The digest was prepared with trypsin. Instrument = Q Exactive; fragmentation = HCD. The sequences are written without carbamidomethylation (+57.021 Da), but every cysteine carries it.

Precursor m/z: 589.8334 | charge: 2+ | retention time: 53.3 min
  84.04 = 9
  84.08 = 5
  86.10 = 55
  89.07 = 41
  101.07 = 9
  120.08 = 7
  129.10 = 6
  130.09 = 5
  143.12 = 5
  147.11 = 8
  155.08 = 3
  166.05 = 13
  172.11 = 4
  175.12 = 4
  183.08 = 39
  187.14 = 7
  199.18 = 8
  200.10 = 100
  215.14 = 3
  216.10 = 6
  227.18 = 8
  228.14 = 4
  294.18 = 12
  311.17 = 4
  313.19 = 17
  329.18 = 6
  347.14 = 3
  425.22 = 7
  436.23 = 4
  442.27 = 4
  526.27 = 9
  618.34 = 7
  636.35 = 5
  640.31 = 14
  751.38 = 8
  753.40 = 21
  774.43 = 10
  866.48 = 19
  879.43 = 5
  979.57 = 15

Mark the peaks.
* 200.10 = b2
* 86.10 = imm. L/I
* 183.08 = b2-NH3
* 753.40 = y6
* 866.48 = y7
* 313.19 = b3
* 979.57 = y8
* 640.31 = y5
* 294.18 = y2
* 84.04 = imm. Q-NH3
* 101.07 = imm. Q
* 526.27 = y4
* 227.18 = int. IL
* 199.18 = int. IL-CO
* 147.11 = y1
* 425.22 = y3
* 120.08 = imm. F
* 329.18 = int. INT
* 216.10 = int. NT
* 129.10 = y1-H2O
* 84.08 = imm. K-NH3
* 130.09 = y1-NH3
* 172.11 = a2
* 228.14 = int. IN
* 442.27 = int. LINT
* 311.17 = int. INT-H2O
* 347.14 = int. NTM

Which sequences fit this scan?
AQILINTMFK (prob. 99%)

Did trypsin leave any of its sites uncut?
No missed cleavages.

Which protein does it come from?
CO(2)-response secreted protease (CRSP, Q9LNU1, Arabidopsis thaliana), residues 52 to 61; number of other genes with the same peptide: 5.

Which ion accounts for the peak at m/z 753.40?
It is y6 at m/z 753.40: the last 6 residues (INTMFK), charge 1+.